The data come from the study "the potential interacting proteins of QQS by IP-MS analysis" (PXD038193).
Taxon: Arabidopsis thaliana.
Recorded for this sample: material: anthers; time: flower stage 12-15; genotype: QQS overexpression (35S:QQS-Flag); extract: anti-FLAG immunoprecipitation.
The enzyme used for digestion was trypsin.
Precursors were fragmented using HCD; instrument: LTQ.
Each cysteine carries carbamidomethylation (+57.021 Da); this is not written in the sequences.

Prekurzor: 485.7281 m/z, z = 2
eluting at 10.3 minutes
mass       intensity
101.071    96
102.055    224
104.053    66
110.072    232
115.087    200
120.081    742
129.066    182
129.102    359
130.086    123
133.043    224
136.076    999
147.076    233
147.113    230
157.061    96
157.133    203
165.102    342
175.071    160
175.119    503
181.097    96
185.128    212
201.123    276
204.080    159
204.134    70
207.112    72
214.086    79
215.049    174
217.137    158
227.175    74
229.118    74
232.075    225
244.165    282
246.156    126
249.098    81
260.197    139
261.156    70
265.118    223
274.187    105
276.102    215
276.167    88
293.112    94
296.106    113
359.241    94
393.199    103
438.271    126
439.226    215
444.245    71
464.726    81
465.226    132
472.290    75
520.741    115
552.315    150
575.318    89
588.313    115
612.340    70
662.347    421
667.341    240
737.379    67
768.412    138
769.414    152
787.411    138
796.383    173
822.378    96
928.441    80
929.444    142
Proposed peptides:
- SSEDIYTR - high, 99%
PTMs: none
Calculated monoisotopic mass: 969.4403 Da
Error: +1.3 ppm
Intensity explained: 27%
Backbone bonds with an ion: 6 of 7
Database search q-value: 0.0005
Precursor neutral mass: 969.442 Da
Ion assignments:
102.06	E immonium
136.08	Y immonium
147.08	a(2)
157.06	b(2)-H2O
175.07	b(2)
175.12	y(1)
276.17	y(2)
439.23	y(3)
552.32	y(4)
667.34	y(5)
796.38	y(6)